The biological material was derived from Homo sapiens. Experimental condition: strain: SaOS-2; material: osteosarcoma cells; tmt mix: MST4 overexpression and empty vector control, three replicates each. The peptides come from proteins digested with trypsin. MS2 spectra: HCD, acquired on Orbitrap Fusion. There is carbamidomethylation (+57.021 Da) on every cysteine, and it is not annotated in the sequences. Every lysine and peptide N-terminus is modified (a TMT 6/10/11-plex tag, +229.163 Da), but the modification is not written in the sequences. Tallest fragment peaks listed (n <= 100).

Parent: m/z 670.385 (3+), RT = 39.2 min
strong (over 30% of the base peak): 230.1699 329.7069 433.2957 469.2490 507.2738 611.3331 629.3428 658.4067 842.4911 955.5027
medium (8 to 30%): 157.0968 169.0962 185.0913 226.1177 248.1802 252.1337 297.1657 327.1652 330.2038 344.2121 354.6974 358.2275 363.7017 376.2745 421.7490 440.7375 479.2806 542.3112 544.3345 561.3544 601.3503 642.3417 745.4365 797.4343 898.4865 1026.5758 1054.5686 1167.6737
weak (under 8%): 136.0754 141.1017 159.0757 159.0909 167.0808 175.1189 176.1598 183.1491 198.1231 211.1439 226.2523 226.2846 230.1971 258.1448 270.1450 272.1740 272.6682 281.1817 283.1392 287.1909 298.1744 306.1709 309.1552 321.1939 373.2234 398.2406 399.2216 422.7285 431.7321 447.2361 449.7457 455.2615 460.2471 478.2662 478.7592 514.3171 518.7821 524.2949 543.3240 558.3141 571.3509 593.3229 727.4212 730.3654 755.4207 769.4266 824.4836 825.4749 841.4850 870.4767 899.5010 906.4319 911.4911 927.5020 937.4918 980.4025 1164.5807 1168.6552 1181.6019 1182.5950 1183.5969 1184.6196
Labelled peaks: 141.1017 [int AP-CO]; 157.0968 [int GV]; 159.0757 [int TG]; 167.0808 [int PS-H2O]; 169.0962 [int AP]; 183.1491 [int LP-CO]; 185.0913 [int PS]; 198.1231 [int PQ-CO]; 211.1439 [int LP]; 226.1177 [int PQ]; 230.1699 [intact tag]; 252.1337 [int PAT-H2O]; 258.1448 [int TGV]; 270.1450 [int PAT]; 272.6682 [y3-NH3^2]; 281.1817 [y3^2]; 283.1392 [int PQG]; 287.1909 [b1]; 298.1744 [int LPS]; 321.1939 [y4-NH3^2]; 327.1652 [int PATG]; 329.7069 [y4^2]; 358.2275 [b2]; 373.2234 [y5^2]; 376.2745 [y1]; 421.7490 [y6^2]; 433.2957 [y2]; 514.3171 [a4]; 542.3112 [b4]; 561.3544 [y3]; 601.3503 [a5]; 611.3331 [b5-H2O]; 629.3428 [b5]; 658.4067 [y4]; 727.4212 [y5-H2O]; 745.4365 [y5]; 769.4266 [y14-NH3^2]; 797.4343 [b7]; 824.4836 [y6-H2O]; 842.4911 [y6]; 898.4865 [b8]; 927.5020 [a9]; 937.4918 [b9-H2O]; 955.5027 [b9]; 1026.5758 [a10]; 1054.5686 [b10]
Leading candidate: GAPSSPATGVLPSPQGK (99%)
Chemical formula: C83[13C]8H151N21[15N]2O27
Calculated mass: 2008.1359 Da
Explained intensity: 68%
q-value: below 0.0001
Protein: Nucleoporin NUP188 (NUP188, Q5SRE5)
Taxon: Homo sapiens
Observed mass: 2008.133 Da
Residues whose order the peaks leave open: P3-S4, P6-A7